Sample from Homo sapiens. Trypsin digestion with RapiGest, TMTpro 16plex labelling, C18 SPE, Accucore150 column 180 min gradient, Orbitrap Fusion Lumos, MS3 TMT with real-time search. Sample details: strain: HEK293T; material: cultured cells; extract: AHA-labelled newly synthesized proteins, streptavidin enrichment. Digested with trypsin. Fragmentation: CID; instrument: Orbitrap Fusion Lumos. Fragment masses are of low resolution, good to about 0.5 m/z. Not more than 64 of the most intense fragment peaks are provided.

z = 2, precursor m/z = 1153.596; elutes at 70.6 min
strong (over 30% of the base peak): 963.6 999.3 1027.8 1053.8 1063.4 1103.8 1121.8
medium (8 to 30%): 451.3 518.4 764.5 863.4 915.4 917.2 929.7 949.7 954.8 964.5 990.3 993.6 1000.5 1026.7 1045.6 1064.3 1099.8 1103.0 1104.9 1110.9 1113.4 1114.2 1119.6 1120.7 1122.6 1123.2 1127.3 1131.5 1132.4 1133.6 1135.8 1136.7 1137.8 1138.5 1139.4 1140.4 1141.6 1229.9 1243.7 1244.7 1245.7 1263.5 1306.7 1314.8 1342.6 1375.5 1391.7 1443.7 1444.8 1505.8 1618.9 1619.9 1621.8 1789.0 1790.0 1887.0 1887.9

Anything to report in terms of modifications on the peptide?
Yes, list a TMTpro tag on the N-terminus.

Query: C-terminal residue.
Y, that is, tyrosine.

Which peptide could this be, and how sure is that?
[TMTpro]-DSEQVTVSLQNLGIHAGAY - near certain

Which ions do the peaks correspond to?
915.4 y9, 1243.7 y12, 1342.6 y13, 1443.7 y14, 1887.0 y18, 764.5 b4, 863.4 b5, 1391.7 b10, 1505.8 b11, 1618.9 b12, 1789.0 b14, 963.6 b15^2, 999.3 b16^2, 1027.8 b17^2, 1045.6 b7-H2O, 1133.6 b8-NH3, 1245.7 b9-H2O, 1063.4 b7 or b18^2, 1244.7 y12 M+1, 1444.8 y14 M+1, 1619.9 b12 M+1, 1790.0 b14 M+1, 1887.9 y18 M+1

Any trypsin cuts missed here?
No missed sites.

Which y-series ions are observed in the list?
y9, y12, y13, y14 and y18.